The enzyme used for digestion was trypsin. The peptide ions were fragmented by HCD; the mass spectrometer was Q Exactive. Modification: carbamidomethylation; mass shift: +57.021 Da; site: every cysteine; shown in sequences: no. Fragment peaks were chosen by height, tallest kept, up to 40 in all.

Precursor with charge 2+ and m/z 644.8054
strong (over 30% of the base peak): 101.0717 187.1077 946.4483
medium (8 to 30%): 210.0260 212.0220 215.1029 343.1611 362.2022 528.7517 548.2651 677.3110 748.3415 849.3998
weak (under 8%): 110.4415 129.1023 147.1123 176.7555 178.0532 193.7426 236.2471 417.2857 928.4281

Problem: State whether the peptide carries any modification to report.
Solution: No, nothing to report.

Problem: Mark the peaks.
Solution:
| m/z | ion |
|---|---|
| 147.1123 | y1 +K |
| 362.2022 | y3 +SQ |
| 548.2651 | y5 +GE |
| 677.3110 | y6 +E |
| 748.3415 | y7 +A |
| 849.3998 | y8 +T |
| 946.4483 | y9 +P |
| 215.1029 | b2 +DV |
| 343.1611 | b3 +Q |
| 129.1023 | y1-H2O |
| 928.4281 | y9-H2O |
| 528.7517 | y10-H2O^2 |
| 187.1077 | a2 |
| 101.0717 | imm Q |

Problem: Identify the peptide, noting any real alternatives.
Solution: DVQPTAEGESQK
Reliability: very high

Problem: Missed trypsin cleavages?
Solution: Zero.

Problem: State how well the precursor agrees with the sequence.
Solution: Taking 644.8044 as the calculated m/z, the error equals +1.5 ppm.